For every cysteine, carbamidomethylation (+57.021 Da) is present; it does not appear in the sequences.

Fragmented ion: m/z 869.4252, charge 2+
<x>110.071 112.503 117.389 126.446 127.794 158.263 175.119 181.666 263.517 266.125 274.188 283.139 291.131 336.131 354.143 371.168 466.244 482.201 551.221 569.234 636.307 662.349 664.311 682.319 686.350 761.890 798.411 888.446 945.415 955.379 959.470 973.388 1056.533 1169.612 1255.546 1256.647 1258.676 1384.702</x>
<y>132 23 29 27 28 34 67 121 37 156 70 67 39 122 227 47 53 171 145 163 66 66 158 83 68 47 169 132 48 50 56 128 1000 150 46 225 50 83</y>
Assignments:
mz,ion
110.071,imm(H)
175.119,y1
266.125,internal HQ
274.188,y2
336.131,b3-H2O
354.143,b3
466.244,internal HQSL
482.201,b4
551.221,b5-H2O
569.234,b5
662.349,y6
664.311,b6-H2O
682.319,b6
888.446,y8
959.470,y9
1056.533,y10
1169.612,y11
1256.647,y12
1384.702,y13
Suggested sequence: SEHQSLPAPEASTEVR, high, 99%
Precursor error: +1.7 ppm
Intensity explained: 74%
Bond coverage: 9 of 15
Protein: Inositol-3-phosphate synthase (ino1, P9WKI1)
Species: Mycobacterium tuberculosis

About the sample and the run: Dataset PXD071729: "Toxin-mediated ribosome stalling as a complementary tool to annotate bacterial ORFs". Sample source (organism): Mycobacterium tuberculosis H37Rv. Enzymatic digestion was performed using trypsin. Spectra from Orbitrap Eclipse.